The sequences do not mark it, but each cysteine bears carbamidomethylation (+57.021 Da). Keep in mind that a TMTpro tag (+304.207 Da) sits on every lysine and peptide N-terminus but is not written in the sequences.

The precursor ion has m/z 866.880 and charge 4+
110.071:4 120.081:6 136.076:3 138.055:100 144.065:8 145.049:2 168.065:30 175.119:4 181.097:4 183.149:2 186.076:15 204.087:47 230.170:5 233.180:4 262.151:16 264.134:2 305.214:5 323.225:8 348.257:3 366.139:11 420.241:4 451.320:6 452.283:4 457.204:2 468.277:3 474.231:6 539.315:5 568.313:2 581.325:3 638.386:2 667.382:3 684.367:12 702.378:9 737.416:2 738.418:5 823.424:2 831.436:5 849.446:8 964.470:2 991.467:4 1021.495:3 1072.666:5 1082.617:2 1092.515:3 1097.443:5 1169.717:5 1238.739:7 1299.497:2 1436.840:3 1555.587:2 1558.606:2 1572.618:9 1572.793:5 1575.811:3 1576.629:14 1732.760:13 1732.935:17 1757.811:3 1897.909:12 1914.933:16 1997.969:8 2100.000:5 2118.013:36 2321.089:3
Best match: FENQTCFPLPDSR with an N-glycan of about 1550 Da, composition not settled (confidence 0.90)
Annotated peaks: 138.055 [HexNAc fragment oxonium], 204.087 [HexNAc oxonium], 2118.013 [Y1], 168.065 [HexNAc-2H2O oxonium], 262.151 [y2], 1914.933 [Y0], 186.076 [HexNAc-H2O oxonium], 1732.760 [parent(2+)], 684.367 [y6], 366.139 [HexHexNAc oxonium], 144.065 [HexNAc fragment oxonium], 474.231 [y4], 120.081 [Imm-F], 305.214 [intact tag], 831.436 [y7], 175.119 [y1], 452.283 [b1], 991.467 [y8], 1092.515 [y9], 581.325 [b2], 2321.089 [Y2], 457.204 [y4-NH3], 823.424 [b4]

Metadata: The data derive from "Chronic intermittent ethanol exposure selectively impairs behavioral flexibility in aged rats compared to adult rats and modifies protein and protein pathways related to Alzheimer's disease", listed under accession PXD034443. Sample species: Rattus norvegicus. Sample details: material: hippocampus; time: aged (70 weeks old at start); tmt mix: ethanol gavage and water gavage rats; fraction: 20. Proteins were digested with trypsin. What were the spectra measured on? Q Exactive HF.